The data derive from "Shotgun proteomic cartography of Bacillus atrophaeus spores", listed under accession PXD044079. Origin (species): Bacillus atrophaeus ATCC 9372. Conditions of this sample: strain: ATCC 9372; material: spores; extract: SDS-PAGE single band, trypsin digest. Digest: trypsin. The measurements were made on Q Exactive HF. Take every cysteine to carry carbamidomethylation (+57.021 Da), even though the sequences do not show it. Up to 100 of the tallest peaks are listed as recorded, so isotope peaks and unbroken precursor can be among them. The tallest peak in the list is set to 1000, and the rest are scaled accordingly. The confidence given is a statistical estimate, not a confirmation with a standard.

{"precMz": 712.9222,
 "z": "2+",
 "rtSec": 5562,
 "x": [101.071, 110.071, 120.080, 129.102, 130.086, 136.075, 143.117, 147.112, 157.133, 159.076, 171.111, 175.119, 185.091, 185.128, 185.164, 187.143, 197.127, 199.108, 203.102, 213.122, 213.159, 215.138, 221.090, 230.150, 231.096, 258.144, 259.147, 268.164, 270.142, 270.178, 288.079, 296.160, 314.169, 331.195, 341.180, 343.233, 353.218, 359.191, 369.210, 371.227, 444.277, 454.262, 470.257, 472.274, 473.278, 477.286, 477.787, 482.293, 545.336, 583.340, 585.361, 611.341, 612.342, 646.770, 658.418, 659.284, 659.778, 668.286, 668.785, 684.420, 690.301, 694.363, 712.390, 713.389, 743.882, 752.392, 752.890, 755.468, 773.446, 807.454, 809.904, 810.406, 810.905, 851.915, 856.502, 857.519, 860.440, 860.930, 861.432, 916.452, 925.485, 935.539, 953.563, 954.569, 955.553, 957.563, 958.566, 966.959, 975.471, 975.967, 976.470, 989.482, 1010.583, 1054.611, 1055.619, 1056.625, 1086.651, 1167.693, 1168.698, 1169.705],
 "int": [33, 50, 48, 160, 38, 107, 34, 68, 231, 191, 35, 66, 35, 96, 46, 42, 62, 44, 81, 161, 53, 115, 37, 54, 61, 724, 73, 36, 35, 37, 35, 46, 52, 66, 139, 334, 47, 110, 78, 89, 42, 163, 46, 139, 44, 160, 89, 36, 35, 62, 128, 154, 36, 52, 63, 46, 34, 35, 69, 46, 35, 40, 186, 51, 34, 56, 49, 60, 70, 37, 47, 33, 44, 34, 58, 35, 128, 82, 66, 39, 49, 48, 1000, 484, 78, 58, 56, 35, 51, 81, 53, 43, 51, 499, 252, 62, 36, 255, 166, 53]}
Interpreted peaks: 147.112 -> y1, 343.233 -> y3, 585.361 -> y5, 684.420 -> y6, 755.468 -> y7, 856.502 -> y8, 477.286 -> y9(2+), 1054.611 -> y10, 1167.693 -> y11, 159.076 -> b2, 258.144 -> b3, 371.227 -> b4, 472.274 -> b5, 953.563 -> b10, 129.102 -> y1-H2O, 130.086 -> y1-NH3, 353.218 -> b4-H2O, 454.262 -> b5-H2O, 230.150 -> a3, 444.277 -> a5, 143.117 -> internal-AV-CO, 171.111 -> internal-AV, 185.164 -> internal-VI-CO, 187.143 -> internal-IT-CO, 197.127 -> internal-PV, 199.108 -> internal-TP, 213.159 -> internal-VI, 215.138 -> internal-IT, 270.142 -> internal-PTA, 270.178 -> internal-GVI, 369.210 -> internal-PTAV, 482.293 -> internal-PTAVL, 611.341 -> internal-PTAVLE, 259.147 -> b3 M+1, 473.278 -> b5 M+1, 477.787 -> y9(2+) M+1, 612.342 -> internal-PTAVLE M+1, 954.569 -> b10 M+1, 1055.619 -> y10 M+1, 1056.625 -> y10 M+2, 1168.698 -> y11 M+1, 1169.705 -> y11 M+2
Candidate: TGVITPTAVLEPVK 0.99
Molecular formula: C65H113N15O20
Calculated monoisotopic mass: 1423.8286 Da
Matched intensity: 63%
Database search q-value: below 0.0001
From protein: DNA ligase (ligA, A0ABN3Z7M8)
Position in protein: 330-343
Organism: Bacillus atrophaeus
Further peaks fit a co-eluting peptide: ALTETDGDMDKAIDLLREK, 3+, precursor 712.03. Ions: 185.128 -> b2, 545.336 -> y4, 658.418 -> y5, 773.446 -> y6, 957.563 -> y8